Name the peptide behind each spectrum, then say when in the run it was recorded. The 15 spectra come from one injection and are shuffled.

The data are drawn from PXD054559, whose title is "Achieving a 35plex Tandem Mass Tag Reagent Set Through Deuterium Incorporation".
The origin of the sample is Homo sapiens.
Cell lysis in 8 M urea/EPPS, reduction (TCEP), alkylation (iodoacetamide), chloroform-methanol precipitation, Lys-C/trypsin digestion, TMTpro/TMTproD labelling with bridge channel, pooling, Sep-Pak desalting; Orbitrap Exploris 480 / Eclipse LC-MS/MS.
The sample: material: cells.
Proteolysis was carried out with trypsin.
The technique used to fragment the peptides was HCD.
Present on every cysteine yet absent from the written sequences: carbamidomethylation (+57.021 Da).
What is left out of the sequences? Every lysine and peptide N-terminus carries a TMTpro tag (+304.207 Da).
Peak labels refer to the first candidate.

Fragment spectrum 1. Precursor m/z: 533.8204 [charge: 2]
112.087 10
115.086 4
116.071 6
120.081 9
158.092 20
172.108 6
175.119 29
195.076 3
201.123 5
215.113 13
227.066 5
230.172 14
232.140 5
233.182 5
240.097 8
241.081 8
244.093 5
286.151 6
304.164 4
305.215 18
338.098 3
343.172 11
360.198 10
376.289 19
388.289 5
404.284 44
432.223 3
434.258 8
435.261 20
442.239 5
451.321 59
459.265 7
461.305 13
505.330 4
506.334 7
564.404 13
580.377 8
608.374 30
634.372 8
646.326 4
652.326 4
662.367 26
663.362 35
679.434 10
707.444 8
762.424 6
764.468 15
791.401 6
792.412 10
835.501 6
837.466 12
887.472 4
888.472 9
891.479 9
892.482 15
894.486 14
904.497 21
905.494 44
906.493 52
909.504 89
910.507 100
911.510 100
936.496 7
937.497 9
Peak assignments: b1 = 404.284, y7 = 663.362, b3 = 608.374, y1 = 175.119, y1-NH3 = 158.092, a1 = 376.289, whole tag = 305.215, b5 = 764.468, y2-NH3 = 215.113, b2 = 461.305, y4-NH3 = 343.172, y4 = 360.198, R-NH3 immonium = 112.087, F immonium = 120.081, a3 = 580.377, b4 = 707.444, y5 = 459.265, y3-NH3 = 286.151, b6 = 835.501, y5-NH3 = 442.239, y2 = 232.140, y7-NH3 = 646.326, int(GFV) = 304.164
Peptide candidates:
  VGFVGAGR | 0.99
Retention time: 28.1 min

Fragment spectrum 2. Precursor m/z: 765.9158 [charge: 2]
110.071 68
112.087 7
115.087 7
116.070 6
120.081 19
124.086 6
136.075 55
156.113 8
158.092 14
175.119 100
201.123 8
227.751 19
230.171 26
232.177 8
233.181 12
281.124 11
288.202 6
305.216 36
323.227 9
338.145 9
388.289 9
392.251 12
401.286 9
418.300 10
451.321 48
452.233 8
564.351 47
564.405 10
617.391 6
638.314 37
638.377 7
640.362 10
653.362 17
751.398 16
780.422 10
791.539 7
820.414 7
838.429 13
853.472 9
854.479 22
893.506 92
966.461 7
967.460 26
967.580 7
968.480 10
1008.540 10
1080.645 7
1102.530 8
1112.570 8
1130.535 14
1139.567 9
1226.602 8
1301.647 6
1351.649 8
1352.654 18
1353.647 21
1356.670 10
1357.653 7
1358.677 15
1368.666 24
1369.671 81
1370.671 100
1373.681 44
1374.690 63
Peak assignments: y1 = 175.119, y7 = 893.506, Y immonium = 136.075, y4 = 564.351, b3 = 638.314, whole tag = 305.216, b6 = 967.460, b4 = 751.398, b7 = 1130.535, y1-NH3 = 158.092, b5 = 838.429, b1 = 392.251, y8 = 1008.540, y6 = 780.422, y9 = 1139.567, y3 = 401.286, b5-H2O = 820.414, R-NH3 immonium = 112.087, y2 = 288.202
Peptide candidates:
  SMDLSEYIIR | 0.90
Retention time: 71.1 min

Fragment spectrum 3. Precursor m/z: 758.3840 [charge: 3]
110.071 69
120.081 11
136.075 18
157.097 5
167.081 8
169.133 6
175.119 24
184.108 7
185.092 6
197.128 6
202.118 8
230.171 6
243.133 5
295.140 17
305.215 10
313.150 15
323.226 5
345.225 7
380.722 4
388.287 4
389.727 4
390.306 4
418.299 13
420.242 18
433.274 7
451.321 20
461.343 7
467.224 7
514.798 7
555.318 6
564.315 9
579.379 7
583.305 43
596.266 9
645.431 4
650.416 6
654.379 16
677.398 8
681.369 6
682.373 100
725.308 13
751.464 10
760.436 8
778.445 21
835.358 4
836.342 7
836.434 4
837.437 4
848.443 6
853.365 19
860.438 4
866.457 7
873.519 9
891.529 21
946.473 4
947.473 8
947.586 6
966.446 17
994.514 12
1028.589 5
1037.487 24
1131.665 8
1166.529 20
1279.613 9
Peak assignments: b3 = 682.373, b2 = 583.305, y1 = 175.119, y8 = 1037.487, y9 = 1166.529, y6 = 853.365, b1 = 420.242, Y immonium = 136.075, int(PSQ-H2O) = 295.140, y7 = 966.446, a3 = 654.379, int(PSQ) = 313.150, y5 = 725.308, b6 = 994.514, whole tag = 305.215, y10 = 1279.613, y4 = 596.266, int(PS-H2O) = 167.081, y3 = 467.224, b5 = 866.457, y6-NH3 = 836.342, int(PS) = 185.092, b5-H2O = 848.443, int(VP) = 197.128, int(VP-CO) = 169.133, int(LE) = 243.133, int(PS-CO) = 157.097, y6-H2O = 835.358
Peptide candidates:
  DYVPSQLEALQEEYER | 0.99
Retention time: 73.1 min

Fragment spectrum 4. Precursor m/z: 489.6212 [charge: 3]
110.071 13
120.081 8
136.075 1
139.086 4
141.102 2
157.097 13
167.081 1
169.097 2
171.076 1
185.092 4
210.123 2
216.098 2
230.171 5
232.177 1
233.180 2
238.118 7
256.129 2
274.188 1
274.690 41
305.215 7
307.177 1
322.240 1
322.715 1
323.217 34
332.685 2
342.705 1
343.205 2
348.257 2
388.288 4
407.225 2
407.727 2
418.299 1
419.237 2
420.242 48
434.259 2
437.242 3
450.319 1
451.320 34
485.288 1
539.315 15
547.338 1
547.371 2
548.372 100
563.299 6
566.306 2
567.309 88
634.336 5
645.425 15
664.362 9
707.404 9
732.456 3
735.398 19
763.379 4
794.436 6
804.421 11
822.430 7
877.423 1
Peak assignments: y2 = 548.372, b2 = 567.309, b1 = 420.242, y2++ = 274.690, y3++ = 323.217, y1 = 451.320, b4 = 735.398, y3 = 645.425, a2 = 539.315, int(SP-CO) = 157.097, b5-H2O = 804.421, b3 = 664.362, a4 = 707.404, F immonium = 120.081, b5 = 822.430, int(PAS-H2O) = 238.118, whole tag = 305.215, a5 = 794.436, int(SP) = 185.092, y4 = 732.456, int(PA) = 169.097, int(PAS) = 256.129, int(PA-CO) = 141.102, int(SP-H2O) = 167.081
Peptide candidates:
  DFPASPPK | 0.99
Retention time: 35.4 min

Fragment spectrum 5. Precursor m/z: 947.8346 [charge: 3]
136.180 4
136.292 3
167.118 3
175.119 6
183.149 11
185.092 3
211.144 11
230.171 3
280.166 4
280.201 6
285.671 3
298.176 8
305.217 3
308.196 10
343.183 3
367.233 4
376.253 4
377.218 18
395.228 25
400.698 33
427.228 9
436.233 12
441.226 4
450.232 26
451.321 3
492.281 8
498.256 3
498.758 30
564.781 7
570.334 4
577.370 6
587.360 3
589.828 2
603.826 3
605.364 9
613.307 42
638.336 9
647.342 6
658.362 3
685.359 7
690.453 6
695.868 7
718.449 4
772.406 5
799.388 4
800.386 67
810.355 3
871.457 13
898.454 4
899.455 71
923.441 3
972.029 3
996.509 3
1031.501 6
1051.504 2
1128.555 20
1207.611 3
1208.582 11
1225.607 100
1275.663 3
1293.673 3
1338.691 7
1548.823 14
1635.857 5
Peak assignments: y10 = 1225.607, b6 = 899.455, b5 = 800.386, y10++ = 613.307, b5++ = 400.698, b7++ = 498.758, b6++ = 450.232, int(PPLS) = 395.228, y9 = 1128.555, y13 = 1548.823, a6 = 871.457, int(PL) = 211.144, int(PL-CO) = 183.149, y10-NH3 = 1208.582, int(PPL) = 308.196, b10-H2O++ = 638.336, int(PPLSPL) = 605.364, int(PLS) = 298.176, int(PPLSP) = 492.281, y11 = 1338.691, y9++ = 564.781, b4 = 685.359, b11++ = 695.868, y8 = 1031.501, b10++ = 647.342, y1 = 175.119, y14 = 1635.857, y6 = 772.406, b3 = 570.334, b6-H2O++ = 441.226, int(PLS-H2O) = 280.166, b1 = 376.253, b9++ = 603.826, whole tag = 305.217, b10-H2O = 1275.663, y17++ = 972.029, y5 = 658.362, b3++ = 285.671, b4++ = 343.183, int(SP) = 185.092, b10 = 1293.673, b7 = 996.509
Peptide candidates:
  AGHDDVPPLSPLLPPMQNNQIQR | 0.99
Retention time: 71.8 min

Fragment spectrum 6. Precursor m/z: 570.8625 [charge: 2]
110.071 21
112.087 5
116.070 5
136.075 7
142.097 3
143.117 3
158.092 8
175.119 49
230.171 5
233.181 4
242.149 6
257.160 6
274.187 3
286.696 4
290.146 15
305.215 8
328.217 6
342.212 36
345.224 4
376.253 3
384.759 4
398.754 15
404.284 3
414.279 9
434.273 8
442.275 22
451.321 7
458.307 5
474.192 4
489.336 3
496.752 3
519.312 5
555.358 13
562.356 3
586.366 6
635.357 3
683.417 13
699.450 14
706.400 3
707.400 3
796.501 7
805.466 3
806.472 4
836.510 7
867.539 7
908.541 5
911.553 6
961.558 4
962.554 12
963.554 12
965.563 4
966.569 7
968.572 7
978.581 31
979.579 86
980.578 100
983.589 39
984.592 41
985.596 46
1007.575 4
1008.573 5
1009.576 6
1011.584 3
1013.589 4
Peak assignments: y1 = 175.119, b1 = 442.275, H immonium = 110.071, b4++ = 398.754, y6 = 699.450, b3 = 683.417, b2 = 555.358, a1 = 414.279, b5++ = 434.273, y1-NH3 = 158.092, whole tag = 305.215, b4 = 796.501, b5 = 867.539, y5 = 586.366, y2-NH3 = 257.160, R-NH3 immonium = 112.087, y4 = 458.307, y3 = 345.224, y2 = 274.187, p-NH3++ = 562.356
Peptide candidates:
  HLQLAVR | 0.99
Retention time: 24.0 min

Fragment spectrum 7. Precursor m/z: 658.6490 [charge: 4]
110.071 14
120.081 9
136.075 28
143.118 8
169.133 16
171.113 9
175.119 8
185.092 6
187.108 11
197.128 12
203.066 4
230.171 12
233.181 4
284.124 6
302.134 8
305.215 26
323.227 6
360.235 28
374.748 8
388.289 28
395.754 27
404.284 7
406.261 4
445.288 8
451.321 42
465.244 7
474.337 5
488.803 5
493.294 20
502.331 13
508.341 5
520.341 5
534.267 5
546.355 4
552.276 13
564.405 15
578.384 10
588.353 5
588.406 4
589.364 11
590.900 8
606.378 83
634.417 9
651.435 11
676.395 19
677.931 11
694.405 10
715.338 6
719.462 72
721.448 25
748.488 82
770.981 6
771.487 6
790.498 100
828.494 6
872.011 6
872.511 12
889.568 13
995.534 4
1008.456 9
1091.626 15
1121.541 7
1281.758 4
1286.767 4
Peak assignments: b5 = 790.498, b3 = 606.378, y4 = 748.488, b4 = 719.462, y1 = 451.321, whole tag = 305.215, y8++ = 721.448, b2 = 493.294, b8 = 1091.626, y2 = 564.405, int(SK-H2O) = 502.331, b6 = 889.568, y11++ M+1 = 872.511, int(VS) = 187.108, y7++ = 677.931, y3 = 651.435, a3 = 578.384, int(SSSK) = 694.405, int(AV) = 171.113, y6++ = 634.417, int(AV-CO) = 143.118, y5++ = 590.900, int(VSD) = 302.134, y4++ = 374.748, y11++ = 872.011, int(PS) = 185.092, int(VSD-H2O) = 284.124, y9++ M+1 = 771.487, y10++ = 828.494, y9++ = 770.981, int(SK) = 520.341, b1 = 406.261, int(SD) = 203.066
Peptide candidates:
  TSILAVSDVSSSKPSIK | 0.99
Retention time: 65.6 min

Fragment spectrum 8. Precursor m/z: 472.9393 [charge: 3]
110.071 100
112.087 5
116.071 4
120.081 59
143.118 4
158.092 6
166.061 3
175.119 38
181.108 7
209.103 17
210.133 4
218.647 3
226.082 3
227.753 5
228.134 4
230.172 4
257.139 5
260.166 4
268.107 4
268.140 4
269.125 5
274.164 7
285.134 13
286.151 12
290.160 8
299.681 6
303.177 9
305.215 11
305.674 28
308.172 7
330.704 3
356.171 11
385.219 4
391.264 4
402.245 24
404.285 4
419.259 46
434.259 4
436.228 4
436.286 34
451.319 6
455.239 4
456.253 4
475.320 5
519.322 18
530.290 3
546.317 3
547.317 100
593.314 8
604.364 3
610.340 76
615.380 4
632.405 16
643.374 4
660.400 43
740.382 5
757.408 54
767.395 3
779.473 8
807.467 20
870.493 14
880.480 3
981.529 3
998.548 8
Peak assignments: b2 = 547.317, H immonium = 110.071, y5 = 610.340, F immonium = 120.081, y6 = 757.408, b1 = 419.259, b3 = 660.400, y1 = 175.119, y5++ = 305.674, y3 = 402.245, b4 = 807.467, a2 = 519.322, int(HA) = 209.103, a3 = 632.405, y7 = 870.493, int(FH) = 285.134, y2-NH3 = 286.151, whole tag = 305.215, int(FHA) = 356.171, y2 = 303.177, a4 = 779.473, y5-NH3 = 593.314, y8 = 998.548, int(HA-CO) = 181.108, int(HAV) = 308.172, y1-NH3 = 158.092, int(FH-CO) = 257.139, R-NH3 immonium = 112.087, y6-NH3 = 740.382, y3-NH3 = 385.219, int(VQ) = 228.134, int(HAVQ) = 436.228, y4-NH3 = 456.253, int(FHAV) = 455.239, a1 = 391.264, b3-NH3 = 643.374, b2-NH3 = 530.290, y8-NH3 = 981.529
Peptide candidates:
  NQLFHAVQR | 0.99
Retention time: 25.4 min

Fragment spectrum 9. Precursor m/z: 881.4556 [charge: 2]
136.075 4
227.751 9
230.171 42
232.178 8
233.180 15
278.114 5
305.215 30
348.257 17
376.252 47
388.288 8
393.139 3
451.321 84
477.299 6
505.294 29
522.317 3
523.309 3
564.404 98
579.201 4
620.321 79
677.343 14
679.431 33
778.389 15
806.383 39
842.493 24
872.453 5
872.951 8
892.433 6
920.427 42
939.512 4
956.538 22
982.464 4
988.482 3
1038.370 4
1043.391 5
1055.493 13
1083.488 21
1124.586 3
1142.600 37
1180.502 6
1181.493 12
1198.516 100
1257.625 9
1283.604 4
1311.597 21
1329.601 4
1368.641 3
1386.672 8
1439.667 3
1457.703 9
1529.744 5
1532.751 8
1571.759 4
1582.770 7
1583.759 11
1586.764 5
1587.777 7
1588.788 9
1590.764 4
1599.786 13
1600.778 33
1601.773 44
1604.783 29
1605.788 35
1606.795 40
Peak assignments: b8 = 1198.516, y2 = 564.404, y1 = 451.321, b3 = 620.321, b1 = 376.252, b6 = 920.427, b5 = 806.383, y7 = 1142.600, y3 = 679.431, whole tag = 305.215, b2 = 505.294, y4 = 842.493, y5 = 956.538, b9 = 1311.597, b7 = 1083.488, a1 = 348.257, a5 = 778.389, b4 = 677.343, a7 = 1055.493, b8-NH3 = 1181.493, y8 = 1257.625, y9 = 1386.672, p-NH3++ = 872.951, a2 = 477.299, a6 = 892.433, b8-H2O = 1180.502, p-H2O++ = 872.453, int(NY) = 278.114, y5-NH3 = 939.512, Y immonium = 136.075, a9 = 1283.604, y7-H2O = 1124.586, int(NYD) = 393.139
Peptide candidates:
  AEDGENYDIK | 0.90
Retention time: 28.7 min

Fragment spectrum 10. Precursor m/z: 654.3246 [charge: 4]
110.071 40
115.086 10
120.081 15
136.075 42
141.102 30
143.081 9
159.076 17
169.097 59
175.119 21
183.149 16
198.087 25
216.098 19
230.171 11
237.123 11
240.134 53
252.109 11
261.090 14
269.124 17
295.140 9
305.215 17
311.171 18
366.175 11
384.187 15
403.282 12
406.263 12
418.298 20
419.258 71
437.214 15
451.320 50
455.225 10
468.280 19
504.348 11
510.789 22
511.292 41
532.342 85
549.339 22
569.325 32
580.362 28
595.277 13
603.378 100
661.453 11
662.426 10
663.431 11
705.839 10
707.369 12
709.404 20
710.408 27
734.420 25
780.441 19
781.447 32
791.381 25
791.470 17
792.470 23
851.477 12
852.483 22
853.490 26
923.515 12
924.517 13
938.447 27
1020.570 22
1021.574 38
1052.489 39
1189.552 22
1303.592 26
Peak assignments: b3 = 603.378, b2 = 532.342, b1 = 419.258, Y immonium = 136.075, H immonium = 110.071, y8 = 1052.489, y7 = 938.447, y10 = 1303.592, b4 = 734.420, y6 = 791.381, y9 = 1189.552, y1 = 175.119, whole tag = 305.215, F immonium = 120.081, y9++ = 595.277, a2 = 504.348
Peptide candidates:
  NLAMEATYINHNFSQQCLR | 0.99
Retention time: 61.6 min

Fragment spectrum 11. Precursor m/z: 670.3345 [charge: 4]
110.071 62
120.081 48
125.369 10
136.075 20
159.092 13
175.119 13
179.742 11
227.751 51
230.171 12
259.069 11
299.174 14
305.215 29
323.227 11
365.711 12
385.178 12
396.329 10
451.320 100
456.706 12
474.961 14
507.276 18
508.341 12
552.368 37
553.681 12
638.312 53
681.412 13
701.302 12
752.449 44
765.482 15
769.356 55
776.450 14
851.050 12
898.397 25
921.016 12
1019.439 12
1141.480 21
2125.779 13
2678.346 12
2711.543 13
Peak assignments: y1 = 451.320, b4 = 769.356, b3 = 638.312, y4 = 752.449, y2 = 552.368, whole tag = 305.215, b5 = 898.397, b7 = 1141.480, b2 = 507.276, int(QAV) = 299.174, y3 = 681.412
Peptide candidates:
  SDMMEENIDTSAQAVAETK | 0.99
Retention time: 89.3 min

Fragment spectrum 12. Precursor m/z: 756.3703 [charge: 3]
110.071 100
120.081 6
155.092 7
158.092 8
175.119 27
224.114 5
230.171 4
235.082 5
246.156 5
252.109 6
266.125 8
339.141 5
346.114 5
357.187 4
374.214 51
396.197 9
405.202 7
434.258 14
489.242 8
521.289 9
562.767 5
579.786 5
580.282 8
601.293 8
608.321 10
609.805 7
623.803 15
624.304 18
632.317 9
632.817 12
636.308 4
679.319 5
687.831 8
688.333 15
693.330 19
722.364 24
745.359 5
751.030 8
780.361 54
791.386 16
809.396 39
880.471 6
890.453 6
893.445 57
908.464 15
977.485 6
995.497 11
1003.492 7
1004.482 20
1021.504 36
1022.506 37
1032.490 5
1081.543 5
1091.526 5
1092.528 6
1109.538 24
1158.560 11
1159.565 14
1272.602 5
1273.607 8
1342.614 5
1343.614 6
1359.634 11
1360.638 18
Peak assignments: H immonium = 110.071, y8 = 893.445, y7 = 780.361, y3 = 374.214, b5 = 809.396, y9 M+1 = 1022.506, y9 = 1021.504, y1 = 175.119, b4 = 722.364, b8 = 1109.538, y9-NH3 = 1004.482, y6 = 693.330, b9++ M+1 = 624.304, y12 M+1 = 1360.638, b5-H2O = 791.386, b6 = 908.464, b9++ = 623.803, b1 = 434.258, y10 M+1 = 1159.565, y10 = 1158.560, b7 = 995.497, y12 = 1359.634, b3 = 608.321, b2 = 521.289, int(HQ) = 266.125, y11 M+1 = 1273.607, b10++ = 687.831, y1-NH3 = 158.092, y4 = 489.242, y9-H2O = 1003.492, a6 = 880.471, F immonium = 120.081, int(NH) = 252.109, b7-H2O = 977.485, y12-NH3 M+1 = 1343.614, b8-H2O M+1 = 1092.528, b6-H2O = 890.453, b8-H2O = 1091.526, y2 = 246.156, y12-NH3 = 1342.614, y10++ = 579.786, b10-NH3++ = 679.319, y11 = 1272.602, int(NH-CO) = 224.114, int(SNH) = 339.141, a8 = 1081.543, y3-NH3 = 357.187, y5 = 636.308
Peptide candidates:
  ESSNSVSNHQLSGFDQAR | 0.99
Retention time: 19.1 min

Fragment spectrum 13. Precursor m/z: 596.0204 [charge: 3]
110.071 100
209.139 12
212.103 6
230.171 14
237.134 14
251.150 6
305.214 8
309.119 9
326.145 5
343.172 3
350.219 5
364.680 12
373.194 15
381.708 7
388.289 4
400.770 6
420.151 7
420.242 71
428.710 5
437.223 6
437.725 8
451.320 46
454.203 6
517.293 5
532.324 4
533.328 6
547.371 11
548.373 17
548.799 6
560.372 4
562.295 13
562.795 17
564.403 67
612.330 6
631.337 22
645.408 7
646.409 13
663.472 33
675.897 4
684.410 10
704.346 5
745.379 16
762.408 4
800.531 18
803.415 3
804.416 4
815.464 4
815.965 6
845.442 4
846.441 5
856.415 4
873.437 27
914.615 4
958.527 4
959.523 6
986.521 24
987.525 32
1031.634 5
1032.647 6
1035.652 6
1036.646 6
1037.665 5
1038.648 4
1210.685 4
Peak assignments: H immonium = 110.071, b1 = 420.242, y2 = 564.403, y1 = 451.320, y3 = 663.472, b5 = 873.437, b6 = 986.521, b3 = 631.337, y4 = 800.531, b7++ M+1 = 562.795, b4 = 745.379, int(HV) = 237.134, b7++ = 562.295, int(HV-CO) = 209.139, whole tag = 305.214, int(PN) = 212.103, y4++ = 400.770, int(PNNQ) = 454.203, int(LH) = 251.150, int(LHV) = 350.219, int(PNN) = 326.145, b2 = 517.293, int(PNNQLH) = 704.346, a5 = 845.442, b5-NH3 = 856.415, a6 = 958.527
Peptide candidates:
  DPNNQLHVIK | 0.99
Retention time: 33.0 min

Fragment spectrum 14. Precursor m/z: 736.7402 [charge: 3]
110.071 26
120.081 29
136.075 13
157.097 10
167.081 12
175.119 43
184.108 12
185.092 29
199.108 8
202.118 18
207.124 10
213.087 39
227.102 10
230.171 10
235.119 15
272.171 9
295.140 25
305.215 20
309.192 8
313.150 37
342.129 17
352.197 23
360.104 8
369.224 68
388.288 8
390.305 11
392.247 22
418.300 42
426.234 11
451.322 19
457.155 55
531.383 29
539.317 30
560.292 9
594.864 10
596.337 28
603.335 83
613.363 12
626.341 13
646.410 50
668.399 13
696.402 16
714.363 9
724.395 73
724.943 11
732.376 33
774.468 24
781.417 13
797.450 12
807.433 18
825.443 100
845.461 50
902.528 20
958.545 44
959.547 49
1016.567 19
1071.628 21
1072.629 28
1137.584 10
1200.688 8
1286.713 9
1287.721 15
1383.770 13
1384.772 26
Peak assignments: b5 = 825.443, y5 = 603.335, b4 = 724.395, y3 = 369.224, y7 = 845.461, y8 M+1 = 959.547, y8 = 958.545, y1 = 175.119, int(PSQ) = 313.150, y6 = 732.376, b2 = 539.317, int(PS) = 185.092, F immonium = 120.081, y9 M+1 = 1072.629, b3 = 596.337, H immonium = 110.071, int(PSQ-H2O) = 295.140, y3-NH3 = 352.197, b1 = 392.247, y9 = 1071.628, whole tag = 305.215, b5-H2O = 807.433, a4 = 696.402, int(PH) = 235.119, y12 = 1383.770, int(PS-H2O) = 167.081, a5 = 797.450, int(PSQL) = 426.234, int(PH-CO) = 207.124, b8 = 1137.584, int(EP) = 227.102, int(PS-CO) = 157.097, y11 = 1286.713, y2 = 272.171, y6-H2O = 714.363, int(TP) = 199.108
Peptide candidates:
  SFGQTPSQLLIEPHPPR | 0.99
Retention time: 57.4 min

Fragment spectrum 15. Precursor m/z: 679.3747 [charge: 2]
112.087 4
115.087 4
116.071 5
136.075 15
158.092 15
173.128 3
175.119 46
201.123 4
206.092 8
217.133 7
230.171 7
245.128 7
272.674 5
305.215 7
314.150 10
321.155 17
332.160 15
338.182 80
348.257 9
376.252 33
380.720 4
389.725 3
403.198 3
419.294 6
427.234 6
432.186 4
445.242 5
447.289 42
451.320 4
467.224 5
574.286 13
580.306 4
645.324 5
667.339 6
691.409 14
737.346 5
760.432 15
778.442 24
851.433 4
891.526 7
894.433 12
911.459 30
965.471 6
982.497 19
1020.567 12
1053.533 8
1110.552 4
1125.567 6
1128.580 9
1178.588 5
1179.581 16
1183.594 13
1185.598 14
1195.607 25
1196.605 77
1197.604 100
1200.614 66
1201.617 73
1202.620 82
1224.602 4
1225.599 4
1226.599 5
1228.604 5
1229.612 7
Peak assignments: y2 = 338.182, y1 = 175.119, b2 = 447.289, b1 = 376.252, y7 = 911.459, b5 = 778.442, y8 = 982.497, y2-NH3 = 321.155, int(PFS) = 332.160, y1-NH3 = 158.092, Y immonium = 136.075, b5-H2O = 760.432, b4 = 691.409, int(PFSLE) = 574.286, y7-NH3 = 894.433, b7 = 1020.567, int(PFS-H2O) = 314.150, a1 = 348.257, b6 = 891.526, whole tag = 305.215, y5 = 667.339, y8-NH3 = 965.471, a2 = 419.294, int(PFSL) = 445.242, int(PFSLEY) = 737.346, y3 = 467.224, y4 = 580.306, R-NH3 immonium = 112.087, int(APFS) = 403.198
Peptide candidates:
  AAPFSLEYR | 0.99
Retention time: 49.0 min